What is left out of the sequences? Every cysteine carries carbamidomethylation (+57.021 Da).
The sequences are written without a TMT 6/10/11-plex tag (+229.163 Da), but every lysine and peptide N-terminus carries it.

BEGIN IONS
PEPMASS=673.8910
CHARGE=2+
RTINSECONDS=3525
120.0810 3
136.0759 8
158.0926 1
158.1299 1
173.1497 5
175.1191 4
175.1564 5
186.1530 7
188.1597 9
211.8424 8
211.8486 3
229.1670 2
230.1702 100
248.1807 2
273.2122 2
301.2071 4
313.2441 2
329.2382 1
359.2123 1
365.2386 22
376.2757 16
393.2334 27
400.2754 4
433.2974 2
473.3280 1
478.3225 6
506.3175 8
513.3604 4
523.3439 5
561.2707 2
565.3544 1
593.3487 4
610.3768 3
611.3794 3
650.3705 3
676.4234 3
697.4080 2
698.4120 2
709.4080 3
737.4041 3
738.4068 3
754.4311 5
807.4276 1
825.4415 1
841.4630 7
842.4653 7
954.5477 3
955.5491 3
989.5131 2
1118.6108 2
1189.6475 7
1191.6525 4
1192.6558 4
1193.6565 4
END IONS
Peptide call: YISGSSFK - very high
Calculated monoisotopic mass: 1345.7647 Da; Precursor mass error: +2.0 ppm; Explained intensity: 68%; Backbone bonds with an ion: 7 of 7; Taxon: Mus musculus; Neutral mass: 1345.767 Da
Ion assignments: [(230.1702, "intact tag"), (393.2334, "b(1)"), (365.2386, "a(1)"), (376.2757, "y(1)"), (136.0759, "imm Y"), (506.3175, "b(2)"), (842.4653, "y(6) 13C"), (841.4630, "y(6)"), (478.3225, "a(2)"), (523.3439, "y(2)"), (754.4311, "y(5)"), (593.3487, "b(3)"), (120.0810, "imm F"), (650.3705, "b(4)"), (610.3768, "y(3)"), (737.4041, "b(5)"), (709.4080, "a(5)"), (954.5477, "y(7)"), (697.4080, "y(4)"), (565.3544, "a(3)")]

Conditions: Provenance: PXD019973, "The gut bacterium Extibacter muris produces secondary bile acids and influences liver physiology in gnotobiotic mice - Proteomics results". In terms of species, the sample is from Mus musculus. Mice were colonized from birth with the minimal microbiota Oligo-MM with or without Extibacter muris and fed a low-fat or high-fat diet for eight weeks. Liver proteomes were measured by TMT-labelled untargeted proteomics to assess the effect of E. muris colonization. Recorded for this sample: material: liver. Proteins were subjected to digestion with trypsin. The peptides were measured on Q Exactive HF.